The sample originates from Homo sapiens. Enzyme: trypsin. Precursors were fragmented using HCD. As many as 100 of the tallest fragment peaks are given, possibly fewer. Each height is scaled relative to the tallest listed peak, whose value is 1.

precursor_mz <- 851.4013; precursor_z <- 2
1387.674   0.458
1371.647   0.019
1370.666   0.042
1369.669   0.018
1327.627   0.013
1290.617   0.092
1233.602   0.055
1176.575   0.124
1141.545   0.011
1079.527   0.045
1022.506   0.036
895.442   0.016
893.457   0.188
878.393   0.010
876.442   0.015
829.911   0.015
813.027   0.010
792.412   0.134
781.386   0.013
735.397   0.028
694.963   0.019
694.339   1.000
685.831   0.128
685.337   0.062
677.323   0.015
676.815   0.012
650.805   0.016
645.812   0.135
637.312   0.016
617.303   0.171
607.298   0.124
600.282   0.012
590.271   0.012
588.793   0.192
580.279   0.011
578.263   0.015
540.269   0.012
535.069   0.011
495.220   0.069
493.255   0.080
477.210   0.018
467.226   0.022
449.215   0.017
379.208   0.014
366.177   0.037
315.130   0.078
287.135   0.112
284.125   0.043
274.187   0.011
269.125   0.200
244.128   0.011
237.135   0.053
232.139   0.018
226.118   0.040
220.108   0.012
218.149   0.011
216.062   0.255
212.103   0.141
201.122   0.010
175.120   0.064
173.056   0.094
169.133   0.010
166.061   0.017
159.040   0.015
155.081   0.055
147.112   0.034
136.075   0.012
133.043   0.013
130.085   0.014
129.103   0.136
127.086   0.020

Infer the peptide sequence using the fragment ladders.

For the precursor at m/z 851.4013 in charge state 2+, the neutral mass is 1700.788 Da.

y series, read from the C-terminus, beginning at water plus a proton (19.018):
y1 175.120: +156.102 = R
y2 232.139: +57.019 = G
y3 379.208: +147.069 = F
y(n) 493.255: +114.047 = maybe N, or G + G
y(n) 607.298: +114.043 = N
y(n) 735.397: +128.099 = K
y(n) 792.412: +57.015 = G
y(n) 893.457: +101.045 = T
y(n) 1022.506: +129.049 = E
y(n) 1079.527: +57.021 = G
y(n) 1176.575: +97.048 = P
y(n) 1233.602: +57.027 = G
y(n) 1290.617: +57.015 = G
y(n) 1387.674: +97.057 = P
The gap from the last y ion to the whole peptide (MH+) is 314.12, which corresponds to perhaps Q + W (order unknown)

Stepping through the b ions from the N-terminus, beginning from a proton (1.007):
b1 159.040: +158.033 = D with the terminal +43.01
b2 216.062: +57.022 = G
b3 315.130: +99.068 = V

These singly charged ions give only part of the sequence: [Carbamyl]-DGVPGGPGETGKN<gap 114.047>FGR.

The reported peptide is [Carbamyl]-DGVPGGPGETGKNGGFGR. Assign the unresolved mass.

114.047 = GG (calculated 114.043)
Total: 1700.787 Da calculated, 1700.788 Da from the precursor.

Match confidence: 99%
What each peak is:
m/z 694.339: y15^2
m/z 1387.674: y15
m/z 216.062: b2
m/z 269.125: int. GGPG
m/z 588.793: y12^2
m/z 893.457: y9
m/z 617.303: y13^2
m/z 212.103: int. PGG
m/z 645.812: y14^2
m/z 792.412: y8
m/z 685.831: y15-17^2
m/z 1176.575: y12
m/z 607.298: y6
m/z 287.135: a3
m/z 1290.617: y14
m/z 493.255: y5
m/z 315.130: b3
m/z 495.220: int. PGGPGE
m/z 175.120: y1
m/z 685.337: y15-18^2
m/z 1233.602: y13
m/z 155.081: int. PG
m/z 1079.527: y11
m/z 284.125: int. PGE
m/z 1370.666: y15-17
m/z 366.177: int. PGGPG
m/z 1022.506: y10
m/z 735.397: y7
m/z 127.086: int. PG-28
m/z 232.139: y2
m/z 1369.669: y15-18
m/z 159.040: b1
m/z 876.442: y9-17
m/z 379.208: y3
m/z 540.269: y11^2
m/z 590.271: y6-17
m/z 580.279: y12-17^2